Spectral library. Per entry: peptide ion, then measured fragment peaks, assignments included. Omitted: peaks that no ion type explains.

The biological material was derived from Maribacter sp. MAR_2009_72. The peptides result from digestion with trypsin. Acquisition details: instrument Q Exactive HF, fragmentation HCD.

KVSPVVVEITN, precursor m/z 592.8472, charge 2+
[84.045,20] <E-18 immonium>
[84.081,53] <K-17 immonium>
[86.097,100] <L/I immonium>
[133.061,55] <y1>
[217.082,16] <y2-17>
[234.109,48] <y2>
[610.393,14] <b6>
[709.456,13] <b7>
[838.505,24] <b8>
Posterior probability: 99%

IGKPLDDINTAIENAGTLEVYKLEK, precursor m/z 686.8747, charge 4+
[215.139,24] <int TL>
[243.134,25] <int IE>
[370.204,22] <b7^2>
[389.240,22] <y3>
[441.197,42] <int PLDD>
[517.338,22] <y4>
[554.282,22] <int PLDDI>
[625.856,19] <y11^2>
[668.322,19] <int PLDDIN>
[680.400,49] <y5>
[682.876,28] <y12^2>
[683.378,34] <y12^2+i>
[738.391,32] <y13-18^2>
[739.396,100] <b7>
[747.396,52] <y13^2>
[779.471,36] <y6>
[803.937,58] <y14^2>
[839.455,33] <y15^2>
[852.483,46] <b8>
[889.982,19] <y16^2>
[890.483,27] <y16^2+i>
[908.509,62] <y7>
[966.529,21] <b9>
[1021.590,48] <y8>
[1122.637,28] <y9>
[1179.664,72] <y10>
[1250.708,26] <y11>
[1364.747,34] <y12>
[1493.789,19] <y13>
Posterior probability: 99%

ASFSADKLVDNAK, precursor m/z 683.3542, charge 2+
[120.081,100] <F immonium>
[129.102,84] <y1-18>
[130.086,27] <y1-17>
[147.113,74] <y1>
[159.077,18] <b2>
[207.113,28] <int SF-28>
[218.151,20] <y2>
[235.107,17] <int SF>
[288.134,19] <b3-18>
[315.168,14] <y3-17>
[332.193,33] <y3>
[447.216,16] <y4>
[530.786,18] <y10^2>
[531.286,19] <y10^2+i>
[546.285,25] <y5>
[604.317,36] <y11^2>
[647.829,25] <y12^2>
[659.369,26] <y6>
[674.352,28] <prec-18^2>
[787.468,21] <y7>
[902.500,22] <y8>
[973.534,44] <y9>
[1060.560,34] <y10>
Posterior probability: 99%